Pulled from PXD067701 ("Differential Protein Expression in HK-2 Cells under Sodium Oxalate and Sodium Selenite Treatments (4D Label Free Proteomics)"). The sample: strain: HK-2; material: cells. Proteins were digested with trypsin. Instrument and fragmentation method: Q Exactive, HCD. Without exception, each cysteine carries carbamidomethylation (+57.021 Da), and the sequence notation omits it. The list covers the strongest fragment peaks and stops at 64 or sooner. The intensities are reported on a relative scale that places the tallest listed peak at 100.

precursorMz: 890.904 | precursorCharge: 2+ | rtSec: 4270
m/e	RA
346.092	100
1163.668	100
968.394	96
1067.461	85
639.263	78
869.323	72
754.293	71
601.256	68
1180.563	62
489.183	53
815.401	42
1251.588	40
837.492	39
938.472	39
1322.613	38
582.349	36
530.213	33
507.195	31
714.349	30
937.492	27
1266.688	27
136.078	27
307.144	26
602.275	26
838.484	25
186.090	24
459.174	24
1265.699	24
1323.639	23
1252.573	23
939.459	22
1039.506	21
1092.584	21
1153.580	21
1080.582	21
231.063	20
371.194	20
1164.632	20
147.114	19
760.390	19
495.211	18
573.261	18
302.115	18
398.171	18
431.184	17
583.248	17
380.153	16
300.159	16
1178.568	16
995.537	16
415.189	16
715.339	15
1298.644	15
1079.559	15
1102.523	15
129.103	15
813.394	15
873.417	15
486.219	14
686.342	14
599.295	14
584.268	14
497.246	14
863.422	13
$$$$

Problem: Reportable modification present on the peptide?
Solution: Yes, the peptide bears deamidation on N11.

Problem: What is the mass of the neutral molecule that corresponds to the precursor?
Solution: Mass (neutral) 1779.793 Da, computed as (m/z − 1.00728) × 2.

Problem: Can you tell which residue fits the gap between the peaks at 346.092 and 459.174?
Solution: Between the peaks lies a gap of 113.082, matching leucine or isoleucine (L/I), for which the residue mass is 113.084.

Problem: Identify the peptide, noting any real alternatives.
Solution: DDDIAALVVDN[+0.9840]GSGMCK
Probability: 0.99
Not ruled out: nothing close

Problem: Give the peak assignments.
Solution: {"147.11": "y(1)", "307.14": "y(2)", "495.21": "y(4)", "639.26": "y(6)", "754.29": "y(7)", "869.32": "y(8)", "968.39": "y(9)", "1067.46": "y(10)", "1180.56": "y(11)", "1251.59": "y(12)", "1322.61": "y(13)", "231.06": "b(2)", "346.09": "b(3)", "459.17": "b(4)", "530.21": "b(5)", "601.26": "b(6)", "714.35": "b(7)", "813.39": "b(8)", "129.10": "y(1)-H2O", "583.25": "b(6)-H2O", "431.18": "a(4)", "573.26": "a(6)", "686.34": "a(7)", "300.16": "internal DIA", "371.19": "internal DIAA", "415.19": "internal DDIA"}

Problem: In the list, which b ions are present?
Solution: b2, b3, b4, b5, b6, b7 and b8.

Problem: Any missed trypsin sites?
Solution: No, none.

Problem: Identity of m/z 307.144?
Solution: What appears at m/z 307.144 is y(2), namely the last 2 residues (CK), charge 1+.